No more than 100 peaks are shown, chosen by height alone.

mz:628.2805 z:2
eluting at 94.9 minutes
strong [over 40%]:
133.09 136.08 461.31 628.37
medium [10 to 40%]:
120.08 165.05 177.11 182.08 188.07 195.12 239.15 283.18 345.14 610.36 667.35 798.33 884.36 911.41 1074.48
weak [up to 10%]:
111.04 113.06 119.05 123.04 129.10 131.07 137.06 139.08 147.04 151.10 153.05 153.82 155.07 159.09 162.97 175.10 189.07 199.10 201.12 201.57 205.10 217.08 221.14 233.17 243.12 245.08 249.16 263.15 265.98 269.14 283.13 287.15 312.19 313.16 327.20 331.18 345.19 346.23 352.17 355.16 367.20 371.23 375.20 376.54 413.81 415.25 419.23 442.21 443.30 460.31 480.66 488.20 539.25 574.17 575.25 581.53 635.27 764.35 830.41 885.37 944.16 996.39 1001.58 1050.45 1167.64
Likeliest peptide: DEKDFYLYY
Est. probability: 99%
Mods: none | Calculated mass: 1254.5445 Da | Error: +1.6 ppm | Share of listed intensity explained: 30% | Bonds covered: 6 of 8 | Residues the ladder does not order: D1-E2, K3-D4
Assignments:
120.08,imm. F
136.08,imm. Y
182.08,y1
217.08,a2
245.08,b2
345.14,y2
355.16,b3-H2O
488.20,b4
539.25,internal DFYL
635.27,b5
798.33,b6
911.41,b7
1074.48,b8

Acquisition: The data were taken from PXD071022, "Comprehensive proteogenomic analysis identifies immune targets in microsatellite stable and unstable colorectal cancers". Species sampled: Homo sapiens. Sample details: material: primary tumor tissue (large intestine); clinical group: colorectal adenocarcinoma; extract: HLA class I peptides (W6/32 immunoprecipitation). Enzyme field: none; sample not digested. Measured on Orbitrap Ascend.